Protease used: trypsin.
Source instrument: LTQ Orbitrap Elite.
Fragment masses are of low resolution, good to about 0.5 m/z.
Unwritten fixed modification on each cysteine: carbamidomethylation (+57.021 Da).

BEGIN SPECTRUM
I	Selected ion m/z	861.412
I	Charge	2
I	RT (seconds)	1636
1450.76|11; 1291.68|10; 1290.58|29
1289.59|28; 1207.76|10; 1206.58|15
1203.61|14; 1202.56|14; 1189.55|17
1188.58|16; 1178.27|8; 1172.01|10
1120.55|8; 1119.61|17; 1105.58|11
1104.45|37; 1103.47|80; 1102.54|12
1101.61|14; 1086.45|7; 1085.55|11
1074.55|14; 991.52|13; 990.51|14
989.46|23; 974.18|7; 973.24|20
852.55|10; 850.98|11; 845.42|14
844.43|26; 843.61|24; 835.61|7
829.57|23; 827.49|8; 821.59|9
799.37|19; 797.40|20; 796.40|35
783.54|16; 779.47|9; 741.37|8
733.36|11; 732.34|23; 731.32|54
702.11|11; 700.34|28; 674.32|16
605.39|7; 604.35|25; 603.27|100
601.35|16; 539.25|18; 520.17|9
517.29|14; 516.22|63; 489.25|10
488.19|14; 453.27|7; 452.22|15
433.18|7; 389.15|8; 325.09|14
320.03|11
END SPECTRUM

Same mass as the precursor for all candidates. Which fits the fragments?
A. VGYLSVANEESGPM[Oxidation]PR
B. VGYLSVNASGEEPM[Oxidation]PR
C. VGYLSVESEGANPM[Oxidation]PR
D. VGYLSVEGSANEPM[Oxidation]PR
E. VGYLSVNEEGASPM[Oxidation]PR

Option E, VGYLSVNEEGASPM[Oxidation]PR.

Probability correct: 99%
Peak assignments: y4 at 516.22; y5 at 603.27; y6 at 674.32; y7 at 731.32; y9 at 989.46; y10 at 1103.47; y11 at 1202.56; y12 at 1289.59; y13++ at 702.11; y14++ at 783.54; b3 at 320.03; b4 at 433.18; b5 at 520.17; b7 at 733.36; b11 at 1119.61; b12 at 1206.58; b14 at 1450.76; b6-H2O at 601.35; b8-H2O at 844.43; b11-H2O at 1101.61; b12-H2O at 1188.58; b12-NH3 at 1189.55; parent-H2O++ at 852.55; y4 13C at 517.29; y5 13C at 604.35; y7 13C at 732.34; y9 13C at 990.51; y10 13C at 1104.45; b11 13C at 1120.55; b12 13C at 1207.76